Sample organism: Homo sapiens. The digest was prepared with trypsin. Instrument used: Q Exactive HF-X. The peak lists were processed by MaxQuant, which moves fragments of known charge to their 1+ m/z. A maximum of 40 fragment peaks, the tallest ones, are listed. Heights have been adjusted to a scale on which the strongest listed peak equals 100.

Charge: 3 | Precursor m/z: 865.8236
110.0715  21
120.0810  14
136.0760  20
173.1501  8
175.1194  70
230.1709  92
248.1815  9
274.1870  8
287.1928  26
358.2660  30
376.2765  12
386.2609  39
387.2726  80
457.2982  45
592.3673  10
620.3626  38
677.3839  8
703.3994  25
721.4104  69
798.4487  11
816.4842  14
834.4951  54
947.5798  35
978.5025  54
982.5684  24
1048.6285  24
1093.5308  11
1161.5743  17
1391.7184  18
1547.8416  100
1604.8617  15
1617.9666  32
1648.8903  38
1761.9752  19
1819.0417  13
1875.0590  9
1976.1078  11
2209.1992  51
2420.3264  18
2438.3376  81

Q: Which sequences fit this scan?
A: [TMT6plex]-GVAYTLLTPK[TMT6plex]DSNFAGDLVR
Estimated probability: 0.99

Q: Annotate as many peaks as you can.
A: 1547.8416 [y12] | 230.1709 [intact tag] | 387.2726 [y3] | 175.1194 [y1] | 721.4104 [b5] | 978.5025 [y9] | 834.4951 [b6] | 2209.1992 [b17] | 457.2982 [b3] | 386.2609 [b2] | 1648.8903 [y13] | 620.3626 [b4] | 947.5798 [b7] | 1617.9666 [b11] | 358.2660 [a2] | 287.1928 [b1] | 703.3994 [b5-18] | 1048.6285 [b8] | 136.0760 [immonium Y] | 1761.9752 [y14] | 816.4842 [b6-18] | 120.0810 [immonium F] | 1819.0417 [b13] | 1093.5308 [y10] | 1976.1078 [y16] | 592.3673 [a4] | 1875.0590 [y15] | 274.1870 [y2]

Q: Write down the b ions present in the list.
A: b1, b2, b3, b4, b5, b6, b7, b8, b11, b13 and b17.

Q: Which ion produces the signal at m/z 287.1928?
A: m/z: 287.1928 | Ion: b1 | Description: the first residue (G), charge 1+

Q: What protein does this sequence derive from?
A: ATP-dependent RNA helicase DDX42 (DDX42, Q86XP3), residues 596 to 615.

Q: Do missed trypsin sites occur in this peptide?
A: 1 missed, following K10.